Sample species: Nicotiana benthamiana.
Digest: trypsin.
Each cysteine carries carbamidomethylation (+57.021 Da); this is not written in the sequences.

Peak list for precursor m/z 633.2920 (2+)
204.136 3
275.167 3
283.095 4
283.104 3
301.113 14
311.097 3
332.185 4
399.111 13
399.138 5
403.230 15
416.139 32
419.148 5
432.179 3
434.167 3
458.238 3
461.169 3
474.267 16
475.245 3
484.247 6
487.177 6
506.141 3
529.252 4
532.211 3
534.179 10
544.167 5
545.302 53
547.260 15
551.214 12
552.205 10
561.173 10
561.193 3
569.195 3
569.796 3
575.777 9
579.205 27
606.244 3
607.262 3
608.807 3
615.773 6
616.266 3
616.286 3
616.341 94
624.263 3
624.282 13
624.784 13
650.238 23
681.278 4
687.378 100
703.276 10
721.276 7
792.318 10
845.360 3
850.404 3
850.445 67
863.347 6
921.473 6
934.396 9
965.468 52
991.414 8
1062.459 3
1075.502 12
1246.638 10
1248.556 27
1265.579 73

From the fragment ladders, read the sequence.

The precursor at m/z 633.2920, charge 2+, has a neutral mass of 1264.569 Da.

The y ions, taken from the C-terminus, build up from water plus a proton (19.018):
y2 204.136: +185.118 = a gap (could be G + K, in either order)
y3 275.167: +71.031 = A
y(n) 403.230: +128.063 = a gap (could be Q, or A + G, in either order)
y(n) 474.267: +71.037 = A
y(n) 545.302: +71.035 = A
y(n) 616.341: +71.039 = A
y(n) 687.378: +71.037 = A
y(n) 850.445: +163.067 = Y
y(n) 965.468: +115.023 = D
From the last y ion up to MH+: 300.11 = a gap (could be H + Y, or N + W, in either order)

Beginning at a proton (1.007), read the b ions from the N-terminus:
b(n) 301.113: +300.106 = a gap (could be H + Y, or N + W, in either order)
b(n) 416.139: +115.026 = D
b(n) 579.205: +163.066 = Y
b(n) 650.238: +71.033 = A
b(n) 721.276: +71.038 = A
b(n) 792.318: +71.042 = A
b(n) 863.347: +71.029 = A
b(n) 934.396: +71.049 = A
b(n) 991.414: +57.018 = G
b(n) 1062.459: +71.045 = A
Subtract the last b ion from the whole peptide (MH+, less water): 185.11 = a gap (could be G + K, in either order)

These singly charged ions give only part of the sequence: [300.106]DYAAAAAGA[185.118].

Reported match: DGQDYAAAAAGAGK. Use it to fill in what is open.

Gap 300.106 -> DGQ (300.107)
Gap 185.118 -> GK (185.116)
The whole peptide comes to 1264.568 Da, against 1264.569 measured.

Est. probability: 99%
Fragment annotation:
  204.136 y2
  275.167 y3
  403.230 y5
  474.267 y6
  545.302 y7
  616.341 y8
  687.378 y9
  850.445 y10
  965.468 y11
  547.260 y12(2+)
  575.777 y13(2+)
  301.113 b3
  416.139 b4
  579.205 b5
  650.238 b6
  721.276 b7
  792.318 b8
  863.347 b9
  934.396 b10
  991.414 b11
  1062.459 b12
  1075.502 y12-H2O
  283.104 b3-H2O
  399.111 b4-NH3
  561.193 b5-H2O
  703.276 b7-H2O
  624.282 precursor-H2O(2+)
  624.784 precursor-NH3(2+)
  1265.579 precursor